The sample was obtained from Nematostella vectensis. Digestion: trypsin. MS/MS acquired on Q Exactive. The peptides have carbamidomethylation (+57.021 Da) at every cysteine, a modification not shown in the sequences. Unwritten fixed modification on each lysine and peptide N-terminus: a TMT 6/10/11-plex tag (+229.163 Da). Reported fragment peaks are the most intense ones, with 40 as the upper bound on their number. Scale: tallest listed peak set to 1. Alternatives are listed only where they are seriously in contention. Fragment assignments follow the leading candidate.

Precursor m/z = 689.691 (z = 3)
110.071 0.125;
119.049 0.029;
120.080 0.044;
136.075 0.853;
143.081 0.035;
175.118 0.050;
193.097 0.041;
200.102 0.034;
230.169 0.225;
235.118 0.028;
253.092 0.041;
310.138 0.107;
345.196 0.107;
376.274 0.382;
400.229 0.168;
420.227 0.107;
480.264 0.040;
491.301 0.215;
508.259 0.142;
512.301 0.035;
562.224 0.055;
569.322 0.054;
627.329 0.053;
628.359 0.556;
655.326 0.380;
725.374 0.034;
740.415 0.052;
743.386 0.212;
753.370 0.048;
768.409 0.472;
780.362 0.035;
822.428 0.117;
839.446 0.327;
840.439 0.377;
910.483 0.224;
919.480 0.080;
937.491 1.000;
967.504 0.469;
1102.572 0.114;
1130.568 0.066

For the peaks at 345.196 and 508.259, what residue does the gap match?
It works out to 163.063, which fits tyrosine (Y) (residue mass 163.063).

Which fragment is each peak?
y1 376.27, y2 491.30, y3 628.36, y4 743.39, y5 840.44, y6 937.49, b1 345.20, b2 508.26, b3 655.33, b4 768.41, b5 839.45, b6 910.48, b7 967.50, b8 1130.57, y4-H2O 725.37, y5-H2O 822.43, y6-H2O 919.48, a2 480.26, a3 627.33, a4 740.42, a8 1102.57, internal AA 143.08, internal AAG 200.10, internal DH 253.09, internal PPD 310.14, internal PPDHD 562.22, Imm-H 110.07, Imm-F 120.08, Imm-Y 136.08, cleaved tag 230.17

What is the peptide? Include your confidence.
DYFLAAGYPPDHDK, secure

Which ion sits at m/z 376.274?
The ion y1 gives the peak at m/z 376.274; it corresponds to the last residue (K), charge 1+.

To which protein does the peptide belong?
Uncharacterized protein (NEMVEDRAFT_v1g243058, A7S5T2), residues 96 to 109 (not unique: other genes encoding it, 1).